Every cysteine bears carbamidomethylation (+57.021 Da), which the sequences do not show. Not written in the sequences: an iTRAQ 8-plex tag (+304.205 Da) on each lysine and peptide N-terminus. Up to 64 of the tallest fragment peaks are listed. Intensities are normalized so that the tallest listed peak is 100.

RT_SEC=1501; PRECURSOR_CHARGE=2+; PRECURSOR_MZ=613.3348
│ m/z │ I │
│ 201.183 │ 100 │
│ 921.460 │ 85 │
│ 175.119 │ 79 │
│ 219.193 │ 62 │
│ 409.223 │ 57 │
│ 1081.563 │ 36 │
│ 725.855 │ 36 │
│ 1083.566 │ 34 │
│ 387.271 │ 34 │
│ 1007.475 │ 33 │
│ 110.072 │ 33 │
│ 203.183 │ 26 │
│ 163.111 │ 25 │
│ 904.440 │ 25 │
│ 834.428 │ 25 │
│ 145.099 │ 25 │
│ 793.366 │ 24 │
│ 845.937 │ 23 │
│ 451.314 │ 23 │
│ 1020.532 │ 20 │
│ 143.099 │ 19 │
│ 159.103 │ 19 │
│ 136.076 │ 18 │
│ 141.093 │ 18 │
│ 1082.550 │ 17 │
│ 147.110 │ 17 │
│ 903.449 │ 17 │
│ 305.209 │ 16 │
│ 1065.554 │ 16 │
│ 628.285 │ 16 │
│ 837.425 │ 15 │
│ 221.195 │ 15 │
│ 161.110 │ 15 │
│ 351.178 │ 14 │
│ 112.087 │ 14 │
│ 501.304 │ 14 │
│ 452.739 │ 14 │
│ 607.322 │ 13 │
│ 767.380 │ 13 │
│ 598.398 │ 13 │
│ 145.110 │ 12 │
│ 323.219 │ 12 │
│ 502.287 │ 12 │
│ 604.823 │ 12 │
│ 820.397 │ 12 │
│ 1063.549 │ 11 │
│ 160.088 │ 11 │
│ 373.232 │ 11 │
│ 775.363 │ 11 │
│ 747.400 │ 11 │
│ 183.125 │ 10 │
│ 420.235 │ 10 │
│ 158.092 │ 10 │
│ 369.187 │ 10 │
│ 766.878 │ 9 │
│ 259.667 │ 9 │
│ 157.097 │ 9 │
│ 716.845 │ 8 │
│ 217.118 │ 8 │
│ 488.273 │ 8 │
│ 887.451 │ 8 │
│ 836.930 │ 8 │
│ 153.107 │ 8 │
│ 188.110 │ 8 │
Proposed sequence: no reliable match

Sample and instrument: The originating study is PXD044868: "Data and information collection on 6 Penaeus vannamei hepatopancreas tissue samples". The sample under study is from Penaeus vannamei. Experimental condition: material: hepatopancreas; treatment: white spot syndrome virus infection; time: 12 h post infection. Protease for the digest: trypsin. The instrument in this experiment was Q Exactive HF.